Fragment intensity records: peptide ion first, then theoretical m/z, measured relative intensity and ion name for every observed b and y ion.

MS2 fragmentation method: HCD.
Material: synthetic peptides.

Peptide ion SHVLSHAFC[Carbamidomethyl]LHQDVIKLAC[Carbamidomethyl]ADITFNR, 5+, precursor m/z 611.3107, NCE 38
175.119	26	y1
225.098	100	b2
289.162	13	y2
324.167	38	b3
331.174	19	b6(2+)
366.693	8	b7(2+)
436.230	39	y3
437.251	16	b4
440.227	3	b8(2+)
511.574	21	b13(3+)
520.243	12	b9(2+)
524.283	14	b5
537.278	83	y4
544.596	3	b14(3+)
582.291	3	b15(3+)
645.314	7	b11(2+)
650.362	38	y5
709.343	3	b12(2+)
711.382	3	y12(2+)
725.366	3	y18(3+)
732.379	5	b7
765.389	27	y6
766.857	19	b13(2+)
816.391	13	b14(2+)
818.430	4	y14(2+)
836.426	21	y7
872.933	6	b15(2+)
879.447	4	b8
996.457	12	y8
1039.478	3	b9
1067.494	14	y9
1152.562	3	b10
1180.578	8	y10
1308.644	7	y22(2+)

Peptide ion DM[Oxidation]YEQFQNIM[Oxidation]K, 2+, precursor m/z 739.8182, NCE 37
147.113	10	y1
263.070	100	b2
294.148	42	y2
407.232	12	y3
426.133	17	b3
521.275	14	y4
555.176	4	b4
649.334	6	y5
683.234	2	b5
796.402	8	y6
830.303	1	b6
924.461	4	y7
1053.503	3	y8
1216.567	2	y9

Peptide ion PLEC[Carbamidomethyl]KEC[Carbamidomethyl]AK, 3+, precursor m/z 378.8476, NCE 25
147.113	38	y1
211.144	20	b2
218.150	6	y2
318.163	6	y5(2+)
340.187	5	b3
378.181	10	y3
379.181	100	b6(2+)
398.178	25	y6(2+)
462.699	31	y7(2+)
500.217	20	b4
507.223	19	y4
519.241	62	y8(2+)
635.318	8	y5
795.349	12	y6

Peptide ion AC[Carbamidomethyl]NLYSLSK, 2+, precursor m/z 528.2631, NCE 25
147.113	5	y1
232.075	52	b2
234.145	14	y2
346.118	13	b3
347.229	5	y3
412.729	1	y7(2+)
434.261	19	y4
459.202	10	b4
492.745	31	y8(2+)
597.324	41	y5
622.265	3	b5
709.297	1	b6
710.408	22	y6
822.381	2	b7
824.451	100	y7
984.482	3	y8

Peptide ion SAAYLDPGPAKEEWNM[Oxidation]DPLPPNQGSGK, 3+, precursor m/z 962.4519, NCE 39
147.113	3	y1
159.076	28	b2
204.134	4	y2
230.114	40	b3
291.166	3	y3
348.188	10	y4
392.701	7	y8(2+)
393.177	9	b4
476.246	6	y5
506.261	2	b5
590.289	8	y6
687.342	22	y7
784.395	100	y8
897.479	2	y9
994.532	8	y10
1109.559	2	y11

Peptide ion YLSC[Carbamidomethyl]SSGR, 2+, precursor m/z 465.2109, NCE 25
175.119	3	y1
277.155	28	b2
319.172	2	y3
327.137	2	y6(2+)
364.187	3	b3
383.679	8	y7(2+)
406.204	8	y4
566.235	14	y5
653.267	100	y6
766.351	12	y7

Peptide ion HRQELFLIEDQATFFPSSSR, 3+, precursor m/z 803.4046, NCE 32
175.119	5	y1
262.151	4	y2
267.138	8	y5(2+)
276.138	4	b4(2+)
294.167	4	b2
332.680	14	b5(2+)
340.672	5	y6(2+)
349.183	3	y3
406.214	56	b6(2+)
436.215	7	y4
462.756	75	b7(2+)
519.298	31	b8(2+)
533.268	100	y5
551.268	11	b4
583.819	23	b9(2+)
641.333	35	b10(2+)
664.353	18	b5
680.336	66	y6
705.362	30	b11(2+)
740.881	19	b12(2+)
791.405	12	b13(2+)
811.421	41	b6
827.405	56	y7
864.939	4	b14(2+)
924.505	56	b7
928.452	76	y8
929.473	45	y16(2+)
938.473	2	b15(2+)
999.489	48	y9
1037.589	26	b8
1127.548	16	y10
1136.074	2	y19(2+)
1166.632	14	b9
1242.575	18	y11
1281.659	16	b10
1371.618	19	y12
1409.717	4	b11
1480.754	2	b12

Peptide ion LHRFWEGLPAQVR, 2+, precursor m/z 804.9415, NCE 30
175.119	84	y1
251.150	41	b2
407.251	29	b3
554.320	16	b4
570.336	46	y5
668.352	18	b11(2+)
679.870	27	y11(2+)
740.441	100	y7
869.442	53	b6
1039.547	54	b8
1202.632	70	y10
1335.696	21	b11

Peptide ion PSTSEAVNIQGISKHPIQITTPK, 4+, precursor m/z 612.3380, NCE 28
147.113	12	y1
185.092	17	b2
244.166	23	y2
449.274	25	y8(2+)
473.949	6	y13(3+)
502.214	14	b5
516.635	11	y14(3+)
554.330	16	y15(3+)
573.251	43	b6
587.316	15	b17(3+)
592.344	16	y16(3+)
625.367	26	y11(2+)
672.320	32	b7
681.909	10	y12(2+)
687.404	9	y6
710.420	100	y13(2+)
721.071	7	y20(3+)
754.753	26	y21(3+)
774.449	63	y14(2+)
783.764	14	y22(3+)
786.363	51	b8
830.991	17	y15(2+)
888.012	17	y16(2+)
897.540	13	y8
899.447	10	b9